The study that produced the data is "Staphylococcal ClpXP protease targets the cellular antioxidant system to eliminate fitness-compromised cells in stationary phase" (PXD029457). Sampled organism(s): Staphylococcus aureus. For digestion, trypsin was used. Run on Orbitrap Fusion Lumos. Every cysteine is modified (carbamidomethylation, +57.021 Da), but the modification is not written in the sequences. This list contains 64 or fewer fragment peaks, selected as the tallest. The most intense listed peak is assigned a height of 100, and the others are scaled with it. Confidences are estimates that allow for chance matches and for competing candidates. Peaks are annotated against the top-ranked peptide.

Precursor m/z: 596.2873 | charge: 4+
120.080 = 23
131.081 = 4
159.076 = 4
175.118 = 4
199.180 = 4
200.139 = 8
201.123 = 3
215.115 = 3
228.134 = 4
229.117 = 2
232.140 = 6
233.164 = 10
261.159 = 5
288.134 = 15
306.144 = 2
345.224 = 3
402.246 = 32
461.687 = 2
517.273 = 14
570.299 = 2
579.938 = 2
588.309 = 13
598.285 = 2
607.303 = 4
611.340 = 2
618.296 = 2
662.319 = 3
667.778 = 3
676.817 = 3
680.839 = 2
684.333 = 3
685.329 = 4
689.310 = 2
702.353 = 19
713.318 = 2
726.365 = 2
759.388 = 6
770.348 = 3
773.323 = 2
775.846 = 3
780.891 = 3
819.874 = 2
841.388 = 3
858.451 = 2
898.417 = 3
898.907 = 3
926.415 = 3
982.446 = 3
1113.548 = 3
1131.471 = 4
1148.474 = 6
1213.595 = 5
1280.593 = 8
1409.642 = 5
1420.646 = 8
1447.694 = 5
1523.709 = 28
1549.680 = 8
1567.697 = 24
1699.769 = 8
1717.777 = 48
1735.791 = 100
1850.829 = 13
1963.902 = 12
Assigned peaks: y1 = 175.118, y2 = 232.140, y3 = 345.224, y4 = 402.246, y5 = 517.273, y6 = 588.309, y7 = 702.353, y15 = 1523.709, y16²⁺ = 819.874, y17 = 1735.791, y18 = 1850.829, y19 = 1963.902, b2 = 159.076, b3 = 306.144, b15 = 1567.697, y2-NH3 = 215.115, y6-H2O = 570.299, y7-H2O = 684.333, y7-NH3 = 685.329, y17-H2O = 1717.777, b3-H2O = 288.134, b15-H2O = 1549.680, a2 = 131.081, int. VQ-CO = 200.139, int. ID-CO = 201.123, int. VQ = 228.134, int. ID = 229.117, int. FI-CO = 233.164, int. FI = 261.159, imm. F = 120.080
Top hit: GTFIIDPDGVVQASEINADGIGR plus a calcium ion in place of two protons (+37.947 Da), site not determined, 90%
From protein: Alkyl hydroperoxide reductase C (ahpC, P0A0B5) | Residues: 123-145 | Species: Staphylococcus aureus | Precursor neutral mass: 2381.120 Da